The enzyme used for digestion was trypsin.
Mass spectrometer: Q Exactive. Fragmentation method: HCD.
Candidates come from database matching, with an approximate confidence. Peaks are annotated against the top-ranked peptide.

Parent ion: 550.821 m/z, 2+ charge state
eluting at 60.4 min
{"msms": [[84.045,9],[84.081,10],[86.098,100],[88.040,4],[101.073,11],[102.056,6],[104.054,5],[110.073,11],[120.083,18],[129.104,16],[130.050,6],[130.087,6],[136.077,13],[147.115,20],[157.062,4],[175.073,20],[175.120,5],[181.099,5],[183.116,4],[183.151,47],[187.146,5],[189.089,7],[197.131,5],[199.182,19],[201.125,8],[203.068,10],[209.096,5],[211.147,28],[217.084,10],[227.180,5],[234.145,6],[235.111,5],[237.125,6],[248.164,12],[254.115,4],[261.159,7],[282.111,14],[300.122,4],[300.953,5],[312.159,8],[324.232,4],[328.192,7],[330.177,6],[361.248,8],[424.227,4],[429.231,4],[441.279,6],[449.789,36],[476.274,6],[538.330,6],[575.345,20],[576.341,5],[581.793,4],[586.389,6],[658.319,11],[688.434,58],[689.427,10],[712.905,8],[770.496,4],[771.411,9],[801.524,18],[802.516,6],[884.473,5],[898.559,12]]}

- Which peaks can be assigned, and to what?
  - y(1) +K, 147.115
- y(2) +T, 248.164
- y(3) +I, 361.248
- y(4) +D, 476.274
- y(5) +V, 575.345
- y(6) +I, 688.434
- y(7) +I, 801.524
- y(8) +P, 898.559
- y(8)(2+), 449.789
- b(2) +DS, 203.068
- b(3) +P, 300.122
- y(1)-H2O, 129.104
- y(1)-NH3, 130.087
- y(8)-NH3(2+), 441.279
- b(3)-H2O, 282.111
- a(1), 88.040
- a(2), 175.073
- internal PI-CO, 183.151
- internal II-CO, 199.182
- internal PI, 211.147
- internal II, 227.180
- internal PII, 324.232
- internal IVD, 328.192
- internal PIIVD, 538.330
- imm. K-NH3, 84.081
- imm. L/I, 86.098

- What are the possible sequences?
  * DSPIIVDITK	99%